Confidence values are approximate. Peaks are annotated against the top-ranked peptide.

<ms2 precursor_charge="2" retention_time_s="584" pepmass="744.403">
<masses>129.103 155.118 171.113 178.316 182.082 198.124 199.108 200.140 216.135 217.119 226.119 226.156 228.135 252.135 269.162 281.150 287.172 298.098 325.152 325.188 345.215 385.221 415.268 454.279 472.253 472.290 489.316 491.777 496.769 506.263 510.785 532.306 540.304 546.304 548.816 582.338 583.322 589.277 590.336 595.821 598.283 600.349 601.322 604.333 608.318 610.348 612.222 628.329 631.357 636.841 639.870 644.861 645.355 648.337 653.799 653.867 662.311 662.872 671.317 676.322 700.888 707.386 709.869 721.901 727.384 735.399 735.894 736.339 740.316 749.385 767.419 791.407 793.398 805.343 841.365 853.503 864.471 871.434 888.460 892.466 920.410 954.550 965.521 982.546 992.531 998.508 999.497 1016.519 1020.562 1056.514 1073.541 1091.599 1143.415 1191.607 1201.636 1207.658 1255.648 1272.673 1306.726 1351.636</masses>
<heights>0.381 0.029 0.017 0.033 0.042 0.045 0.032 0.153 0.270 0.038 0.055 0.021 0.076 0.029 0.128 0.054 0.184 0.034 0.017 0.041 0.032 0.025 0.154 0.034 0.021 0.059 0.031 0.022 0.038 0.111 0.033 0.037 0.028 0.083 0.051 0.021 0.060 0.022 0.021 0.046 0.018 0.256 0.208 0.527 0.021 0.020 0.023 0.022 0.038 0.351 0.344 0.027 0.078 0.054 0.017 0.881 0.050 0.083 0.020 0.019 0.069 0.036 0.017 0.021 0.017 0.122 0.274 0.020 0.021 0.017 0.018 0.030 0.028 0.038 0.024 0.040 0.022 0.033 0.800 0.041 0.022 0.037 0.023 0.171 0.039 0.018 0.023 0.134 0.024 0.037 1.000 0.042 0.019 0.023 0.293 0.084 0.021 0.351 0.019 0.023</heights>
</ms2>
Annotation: y9 = 1073.54 | b12++ = 653.87 | y7 = 888.46 | b11++ = 604.33 | y11 = 1272.67 | y11++ = 636.84 | y10 = 1201.64 | parent-NH3++ = 735.89 | b2 = 216.14 | b6 = 600.35 | y10++ = 601.32 | b3 = 287.17 | b9 = 982.55 | b4 = 415.27 | internal-KA = 200.14 | y8 = 1016.52 | b3-H2O = 269.16 | parent-H2O++ = 735.40 | y4 = 506.26 | b11 = 1207.66 | b12-NH3++ = 645.36 | internal-QV = 228.14 | y12++ = 700.89 | b6-NH3 = 583.32 | b5 = 472.29 | internal-QP = 226.12 | y2 = 281.15 | b11-NH3++ = 595.82 | b2-H2O = 198.12 | y1 = 182.08 | internal-PQV = 325.19 | b8 = 853.50 | a9 = 954.55 | y9-NH3 = 1056.51 | internal-PREPQV = 707.39 | b5-H2O = 454.28 | y7-NH3 = 871.43 | b2-NH3 = 199.11 | y6 = 791.41 | b10++ = 540.30 | b12-H2O++ = 644.86 | internal-AKGQ = 385.22 | y8-NH3 = 999.50 | b9-NH3 = 965.52 | b9++ = 491.78 | y11-NH3++ = 628.33 | b6-H2O = 582.34 | internal-PREPQ = 608.32 | y11-NH3 = 1255.65 | b12 = 1306.73 | y8-H2O = 998.51
Potential peptides:
1) SKAKGQPREPQVY (99%)
Modified residues: none
Intensity explained: 78%
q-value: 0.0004
Precursor neutral mass: 1486.791 Da

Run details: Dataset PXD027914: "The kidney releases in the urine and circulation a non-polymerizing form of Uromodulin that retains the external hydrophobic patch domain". Source species: Homo sapiens. The sample: method: Orbitrap Fusion Lumos, chymotrypsin digest, EThcD. Protease used: chymotrypsin. The data were collected using HCD fragmentation.